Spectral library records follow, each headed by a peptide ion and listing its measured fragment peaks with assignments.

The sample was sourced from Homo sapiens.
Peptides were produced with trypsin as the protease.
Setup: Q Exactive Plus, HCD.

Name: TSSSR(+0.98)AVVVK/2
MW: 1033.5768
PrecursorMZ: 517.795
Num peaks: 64
84.045 11
84.081 25 imm(K-NH3)
86.097 13
98.061 4
101.071 12
102.055 6
110.072 9
115.087 6
116.071 15
120.081 5
129.066 9
129.102 47 y1-H2O
130.086 18 y1-NH3
143.081 20
145.061 5
146.092 5
147.076 8
147.113 46 y1
157.097 5
161.092 64 a2
171.076 16 b2-H2O
175.071 9
175.119 13
189.087 42 b2
197.128 9
215.139 10
226.118 11
233.165 8
239.113 19
240.098 19
244.129 8
246.181 18 y2
257.124 10
258.108 13 b3-H2O
261.155 34
270.181 5 int(AVV)
272.171 23
278.663 5
345.249 17 y3
353.157 6
354.140 11
371.167 12
402.252 8
425.697 5
444.317 9 y4
445.768 6
446.271 10
465.273 5
481.252 4
482.235 12
483.215 4
496.292 11
499.262 73
500.244 100
515.354 26 y5
574.330 8
655.413 5 y6-NH3
716.466 6
742.445 8 y7-NH3
759.470 8 y7
803.497 12
829.476 14 y8-NH3
846.503 19 y8
850.387 5
How sure: 90%

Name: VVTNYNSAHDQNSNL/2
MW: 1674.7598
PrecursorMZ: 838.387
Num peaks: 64
86.097 35 imm(L/I)
87.056 11 imm(N)
97.387 36
110.071 4 imm(H)
136.075 4 imm(Y)
171.076 5
171.148 100 a2
175.118 5
187.108 3
199.143 67 b2
201.122 5 int(VT)
202.081 16 int(NS)
216.097 35 int(TN)
229.117 11 y2-NH3
242.112 9
246.144 20 y2
278.112 5 int(NY)
300.190 11 b3
327.113 3
333.176 4 y3
363.128 3
379.159 4 int(TNY)
414.231 4 b4
457.512 3
493.245 4
518.773 3
577.295 4 b5
594.234 3
607.738 3
656.738 5
665.257 3
665.755 3
674.258 5
702.825 28
755.807 3
767.300 3
795.428 6
805.907 28
806.408 45
827.360 5 y7
830.408 4
841.372 3
898.390 12 y8
898.474 3
903.350 3
969.354 4
985.425 10 y9
1032.409 3
1036.523 5
1044.404 4
1082.438 5 y10-NH3
1099.461 12 y10
1109.621 3
1145.448 3
1178.553 4
1229.546 3 b11
1237.567 3
1262.526 4 y11
1329.504 4
1347.509 3
1376.559 4 y12
1377.586 4
1424.548 3
1460.583 10 y13-NH3
How sure: 99%